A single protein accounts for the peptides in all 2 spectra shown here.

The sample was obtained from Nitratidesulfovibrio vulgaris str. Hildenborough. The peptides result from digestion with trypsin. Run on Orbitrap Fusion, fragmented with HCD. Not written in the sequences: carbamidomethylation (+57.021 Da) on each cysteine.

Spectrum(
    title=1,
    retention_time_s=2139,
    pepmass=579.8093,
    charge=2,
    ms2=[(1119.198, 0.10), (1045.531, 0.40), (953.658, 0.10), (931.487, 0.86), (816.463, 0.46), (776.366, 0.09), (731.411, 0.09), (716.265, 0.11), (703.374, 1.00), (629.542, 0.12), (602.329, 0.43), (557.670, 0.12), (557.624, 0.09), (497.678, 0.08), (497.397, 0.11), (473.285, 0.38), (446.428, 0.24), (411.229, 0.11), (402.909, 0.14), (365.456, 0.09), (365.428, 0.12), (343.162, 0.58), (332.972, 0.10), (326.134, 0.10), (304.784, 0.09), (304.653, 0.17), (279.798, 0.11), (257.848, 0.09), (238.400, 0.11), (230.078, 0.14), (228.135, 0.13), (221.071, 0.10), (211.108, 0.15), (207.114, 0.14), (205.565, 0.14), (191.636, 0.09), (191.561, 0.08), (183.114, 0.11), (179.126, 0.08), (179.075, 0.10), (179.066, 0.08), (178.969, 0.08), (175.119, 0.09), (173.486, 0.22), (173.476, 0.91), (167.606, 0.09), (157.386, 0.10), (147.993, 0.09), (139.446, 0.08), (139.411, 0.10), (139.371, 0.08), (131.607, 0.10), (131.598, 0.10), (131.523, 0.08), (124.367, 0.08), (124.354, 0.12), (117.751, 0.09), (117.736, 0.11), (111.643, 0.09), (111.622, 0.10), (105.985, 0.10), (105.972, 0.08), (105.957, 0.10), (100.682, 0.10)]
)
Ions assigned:
mz,ion
175.119,y1 +R
473.285,y4 +GIQ
602.329,y5 +E
703.374,y6 +T
816.463,y7 +L
931.487,y8 +D
1045.531,y9 +N
228.135,b2 +IN
343.162,b3 +D
211.108,b2-NH3
326.134,b3-NH3
230.078,int ND
Interpretation: INDLTEGIQR [99%]

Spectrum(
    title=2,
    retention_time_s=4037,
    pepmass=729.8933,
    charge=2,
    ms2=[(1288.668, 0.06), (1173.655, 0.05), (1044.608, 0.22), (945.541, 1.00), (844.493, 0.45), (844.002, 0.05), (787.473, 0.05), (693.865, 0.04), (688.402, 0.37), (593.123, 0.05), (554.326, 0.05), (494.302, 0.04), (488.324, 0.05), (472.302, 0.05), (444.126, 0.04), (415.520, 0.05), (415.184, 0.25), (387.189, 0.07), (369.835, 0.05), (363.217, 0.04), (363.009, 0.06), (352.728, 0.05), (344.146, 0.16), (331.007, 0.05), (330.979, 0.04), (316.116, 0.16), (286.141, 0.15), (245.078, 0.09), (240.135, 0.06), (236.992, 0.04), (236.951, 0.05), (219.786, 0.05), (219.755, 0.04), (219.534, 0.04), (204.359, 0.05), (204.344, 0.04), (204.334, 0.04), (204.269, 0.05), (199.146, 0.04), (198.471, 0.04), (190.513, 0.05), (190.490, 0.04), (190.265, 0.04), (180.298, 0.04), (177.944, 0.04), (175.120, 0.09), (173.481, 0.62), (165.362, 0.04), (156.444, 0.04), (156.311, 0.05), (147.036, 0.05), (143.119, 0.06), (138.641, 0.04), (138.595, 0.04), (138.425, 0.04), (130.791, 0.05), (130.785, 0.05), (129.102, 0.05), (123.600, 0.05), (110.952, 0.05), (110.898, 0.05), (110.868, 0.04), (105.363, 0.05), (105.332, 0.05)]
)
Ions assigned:
mz,ion
175.120,y1 +R
488.324,y4 +TLV
688.402,y6 +AE
787.473,y7 +V
844.493,y8 +G
945.541,y9 +T
1044.608,y10 +V
1173.655,y11 +E
286.141,b3 +VAD
415.184,b4 +E
143.119,a2
387.189,a4
245.078,int DE
316.116,int ADE
344.146,int DEV
Interpretation: VADEVTGVAETLVR [99%]

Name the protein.
Chemoreceptor protein A (dcrA, P35841).

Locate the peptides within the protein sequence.
VADEVTGVAETLVR (390-403), INDLTEGIQR (632-641).

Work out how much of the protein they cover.
Out of 669 residues, 24; that is 4%.